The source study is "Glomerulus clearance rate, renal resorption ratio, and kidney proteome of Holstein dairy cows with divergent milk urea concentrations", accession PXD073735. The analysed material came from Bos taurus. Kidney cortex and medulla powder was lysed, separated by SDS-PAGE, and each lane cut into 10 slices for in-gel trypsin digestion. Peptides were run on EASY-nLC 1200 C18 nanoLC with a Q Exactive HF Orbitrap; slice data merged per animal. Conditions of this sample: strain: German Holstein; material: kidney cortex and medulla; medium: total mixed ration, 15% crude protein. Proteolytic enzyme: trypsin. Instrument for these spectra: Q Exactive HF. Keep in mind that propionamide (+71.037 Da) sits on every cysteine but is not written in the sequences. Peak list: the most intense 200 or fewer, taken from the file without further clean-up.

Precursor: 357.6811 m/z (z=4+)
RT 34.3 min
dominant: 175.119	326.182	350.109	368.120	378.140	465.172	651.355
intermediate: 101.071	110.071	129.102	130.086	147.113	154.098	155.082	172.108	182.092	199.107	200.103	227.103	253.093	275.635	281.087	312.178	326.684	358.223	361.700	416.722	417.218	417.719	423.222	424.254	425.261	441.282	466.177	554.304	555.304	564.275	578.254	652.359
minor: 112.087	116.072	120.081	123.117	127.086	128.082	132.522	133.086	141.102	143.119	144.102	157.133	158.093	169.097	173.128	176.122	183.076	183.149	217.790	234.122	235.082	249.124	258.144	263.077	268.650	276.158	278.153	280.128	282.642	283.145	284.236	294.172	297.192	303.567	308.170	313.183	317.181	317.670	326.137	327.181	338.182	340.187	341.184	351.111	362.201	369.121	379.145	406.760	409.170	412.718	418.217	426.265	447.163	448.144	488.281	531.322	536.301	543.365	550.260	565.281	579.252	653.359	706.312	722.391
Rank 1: DHDPLQAPELHR
Probability correct: 99%
PTMs: none
Elemental formula: C61H94N20O20
Calculated mass: 1426.6953 Da
Error: -0.0 ppm
Cleavages seen: 10 of 11
From protein: Heme oxygenase 1 (HMOX1, Q5E9F2)
Order not shown by the fragments: D1-H2
Interpreted peaks: 101.071 (immonium Q), 110.071 (immonium H), 112.087 (immonium R-NH3), 141.102 (int AP-CO), 158.093 (y1-NH3), 169.097 (int AP), 172.108 (int QA-CO), 175.119 (y1), 176.122 (y1 M+1), 199.107 (int PE-CO), 200.103 (int QA), 217.790 (y5+++), 227.103 (int PE), 235.082 (b2-H2O), 253.093 (b2), 268.650 (y4-H2O++), 312.178 (y2), 313.183 (y2 M+1), 317.670 (y5-NH3++), 326.182 (y5++), 326.684 (y5++ M+1), 340.187 (int PEL), 350.109 (b3-H2O), 351.111 (b3-H2O M+1), 361.700 (y6++), 362.201 (y6++ M+1), 368.120 (b3), 369.121 (b3 M+1), 416.722 (y7-H2O++), 417.218 (y7-NH3++), 417.719 (y7-NH3++ M+1), 418.217 (y7-NH3++ M+2), 425.261 (y3), 426.265 (y3 M+1), 447.163 (b4-H2O), 465.172 (b4), 466.177 (b4 M+1), 550.260 (b10-NH3++), 554.304 (y4), 555.304 (y4 M+1), 578.254 (b5), 579.252 (b5 M+1), 651.355 (y5), 652.359 (y5 M+1), 653.359 (y5 M+2), 706.312 (b6), 722.391 (y6)